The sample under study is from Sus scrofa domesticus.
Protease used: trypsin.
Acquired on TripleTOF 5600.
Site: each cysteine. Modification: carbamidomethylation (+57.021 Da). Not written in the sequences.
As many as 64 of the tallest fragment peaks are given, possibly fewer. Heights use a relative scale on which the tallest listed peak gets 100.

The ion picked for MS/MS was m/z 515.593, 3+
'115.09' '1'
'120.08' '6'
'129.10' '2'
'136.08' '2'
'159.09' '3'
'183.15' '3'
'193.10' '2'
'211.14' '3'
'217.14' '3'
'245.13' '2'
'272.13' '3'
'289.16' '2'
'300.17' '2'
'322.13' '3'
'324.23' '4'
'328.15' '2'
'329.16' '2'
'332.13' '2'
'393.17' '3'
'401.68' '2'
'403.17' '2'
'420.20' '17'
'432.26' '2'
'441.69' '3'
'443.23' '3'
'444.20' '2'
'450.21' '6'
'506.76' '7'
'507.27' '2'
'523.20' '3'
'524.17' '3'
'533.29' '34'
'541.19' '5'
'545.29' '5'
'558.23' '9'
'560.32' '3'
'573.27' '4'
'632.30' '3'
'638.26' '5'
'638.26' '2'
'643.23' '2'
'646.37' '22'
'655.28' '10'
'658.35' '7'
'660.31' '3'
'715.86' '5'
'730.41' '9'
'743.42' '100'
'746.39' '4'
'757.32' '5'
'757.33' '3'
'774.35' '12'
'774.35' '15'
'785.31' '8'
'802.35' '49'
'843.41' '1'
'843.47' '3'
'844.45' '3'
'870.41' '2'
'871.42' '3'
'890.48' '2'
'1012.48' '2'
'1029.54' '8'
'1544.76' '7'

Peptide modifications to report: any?
None.

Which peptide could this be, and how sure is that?
NDGRDPFPLLMNR
Confidence: 99%

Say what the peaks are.
y2 +NR at 289.16 | y3 +M at 420.20 | y4 +L at 533.29 | y5 +L at 646.37 | y6 +P at 743.42 | y7 +F at 890.48 | y11^2 at 658.35 | y12^2 +D at 715.86 | b5 at 558.23 | b6 +P at 655.28 | b6^2 at 328.15 | b7 +F at 802.35 | b7^2 at 401.68 | b8^2 +P at 450.21 | b9 +L at 1012.48 | y2-17 at 272.13 | y3-17 at 403.17 | b5-17 at 541.19 | b6-17 at 638.26 | b7-17 at 785.31 | b7-17^2 at 393.17 | b8-17^2 at 441.69 | a7 at 774.35 | prec at 1544.76 | LM-28 internal at 217.14 | LM internal at 245.13 | PLL internal at 324.23 | DGR internal at 329.16 | imm. F at 120.08

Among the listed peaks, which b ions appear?
b5, b6, b7, b8 and b9.